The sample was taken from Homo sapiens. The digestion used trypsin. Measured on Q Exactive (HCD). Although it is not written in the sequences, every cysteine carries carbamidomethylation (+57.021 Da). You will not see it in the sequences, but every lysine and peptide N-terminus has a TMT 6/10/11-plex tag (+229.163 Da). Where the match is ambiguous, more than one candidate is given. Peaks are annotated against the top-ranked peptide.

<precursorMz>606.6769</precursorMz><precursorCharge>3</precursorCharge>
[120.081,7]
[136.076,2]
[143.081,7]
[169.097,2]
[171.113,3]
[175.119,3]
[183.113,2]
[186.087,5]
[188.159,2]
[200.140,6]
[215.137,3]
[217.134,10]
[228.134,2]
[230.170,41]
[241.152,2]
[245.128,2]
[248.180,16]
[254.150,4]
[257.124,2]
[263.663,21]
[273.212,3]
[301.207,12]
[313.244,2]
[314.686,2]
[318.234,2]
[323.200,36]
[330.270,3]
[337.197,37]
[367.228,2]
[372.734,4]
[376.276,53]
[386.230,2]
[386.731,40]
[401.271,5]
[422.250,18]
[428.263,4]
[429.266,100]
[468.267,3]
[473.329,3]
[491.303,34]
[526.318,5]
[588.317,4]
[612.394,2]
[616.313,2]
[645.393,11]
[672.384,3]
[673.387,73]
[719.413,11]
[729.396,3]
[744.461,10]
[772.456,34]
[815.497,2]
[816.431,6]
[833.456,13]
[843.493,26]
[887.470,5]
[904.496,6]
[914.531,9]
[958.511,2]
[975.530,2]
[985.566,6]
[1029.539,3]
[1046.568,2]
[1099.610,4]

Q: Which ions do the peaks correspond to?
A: y1 +K at 376.28, y2 +D at 491.30, y4 +ID at 719.41, y5 +N at 833.46, y6 +A at 904.50, y7 +A at 975.53, y8 +A at 1046.57, b1 +A at 301.21, b2 +Q at 429.27, b3 +P at 526.32, b4 +F at 673.39, b5 +V at 772.46, b6 +A at 843.49, b7 +A at 914.53, b8 +A at 985.57, b9 +N at 1099.61, y3-H2O at 588.32, y5-NH3 at 816.43, y6-NH3 at 887.47, y7-NH3 at 958.51, y8-NH3 at 1029.54, a1 at 273.21, a2 at 401.27, a4 at 645.39, a5 at 744.46, a6 at 815.50, internal-AA at 143.08, internal-VA at 171.11, internal-AN at 186.09, internal-NI-CO at 200.14, internal-PF-CO at 217.13, internal-NI at 228.13, internal-PF at 245.13, internal-AAN at 257.12, immonium F at 120.08, intact tag at 230.17

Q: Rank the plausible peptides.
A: AQPFVAAANIDDK (confident)

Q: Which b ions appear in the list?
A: b1, b2, b3, b4, b5, b6, b7, b8 and b9.

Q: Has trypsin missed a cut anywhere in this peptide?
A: No missed sites.

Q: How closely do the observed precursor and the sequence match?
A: Expected m/z 606.6769; deviation 0.0 ppm.

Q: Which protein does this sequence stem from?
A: Isoform 2 of PDZ and LIM domain protein 3 (PDLIM3, Q53GG5-2), residues 123 to 135 (other genes whose proteins hold it: 1).